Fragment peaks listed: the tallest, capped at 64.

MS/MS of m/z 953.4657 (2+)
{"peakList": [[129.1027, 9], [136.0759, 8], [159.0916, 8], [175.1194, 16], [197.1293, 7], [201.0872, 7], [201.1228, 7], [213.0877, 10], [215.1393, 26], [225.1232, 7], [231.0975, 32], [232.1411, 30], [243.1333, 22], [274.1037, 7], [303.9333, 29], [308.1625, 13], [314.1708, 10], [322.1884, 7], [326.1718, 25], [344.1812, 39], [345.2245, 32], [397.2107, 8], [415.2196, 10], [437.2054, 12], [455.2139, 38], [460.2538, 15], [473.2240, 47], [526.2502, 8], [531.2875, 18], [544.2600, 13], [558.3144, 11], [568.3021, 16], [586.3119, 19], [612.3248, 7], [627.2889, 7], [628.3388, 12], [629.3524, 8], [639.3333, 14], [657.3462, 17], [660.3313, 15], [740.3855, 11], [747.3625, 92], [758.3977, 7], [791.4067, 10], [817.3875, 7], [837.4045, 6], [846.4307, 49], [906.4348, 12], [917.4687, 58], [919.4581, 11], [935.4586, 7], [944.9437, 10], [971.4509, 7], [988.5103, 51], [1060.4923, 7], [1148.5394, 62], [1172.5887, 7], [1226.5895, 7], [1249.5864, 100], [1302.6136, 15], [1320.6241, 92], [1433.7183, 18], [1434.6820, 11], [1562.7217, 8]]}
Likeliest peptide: EITELATC(+57.02)AAVSEADIGR (99%)
Modified residues: carbamidomethylation on C8 | Chemical formula: C78H132N22O31S | Calculated monoisotopic mass: 1904.9150 Da | Precursor error: +1.0 ppm | Intensity explained: 81% | Bonds covered: 16 of 17 | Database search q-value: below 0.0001 | Protein: Protein SON (Son, Q9QX47) | Residues: 1603-1620 | Species: Mus musculus | Neutral mass: 1904.917 Da | Stretches of unproven order: E1-I2
Assignments:
- y1, 175.12
- internal EA, 201.09
- internal TE-18, 213.09
- a2, 215.14
- b2-18, 225.12
- internal TE, 231.10
- y2, 232.14
- b2, 243.13
- internal ELA, 314.17
- b3-18, 326.17
- b3, 344.18
- y3, 345.22
- internal TELA, 415.22
- b4-18, 455.21
- y4, 460.25
- b4, 473.22
- y5, 531.29
- a5, 558.31
- b5-18, 568.30
- b5, 586.31
- a6, 629.35
- b6-18, 639.33
- b6, 657.35
- y6, 660.33
- b7-18, 740.39
- y7, 747.36
- b7, 758.40
- y8, 846.43
- y9, 917.47
- precursor-17^2, 944.94
- b9-18, 971.45
- y10, 988.51
- b10, 1060.49
- y11, 1148.54
- y12, 1249.59
- y13-18, 1302.61
- y13, 1320.62
- y14, 1433.72

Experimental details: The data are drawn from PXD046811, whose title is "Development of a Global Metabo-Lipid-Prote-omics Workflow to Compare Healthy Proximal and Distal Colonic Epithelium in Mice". Origin (species): Mus musculus. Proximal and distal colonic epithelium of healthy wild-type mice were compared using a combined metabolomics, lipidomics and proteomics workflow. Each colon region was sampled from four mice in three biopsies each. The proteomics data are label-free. Conditions of this sample: genotype: wild type; health: healthy. For digestion, trypsin was used. Instrument: Q Exactive HF-X; fragmentation: HCD.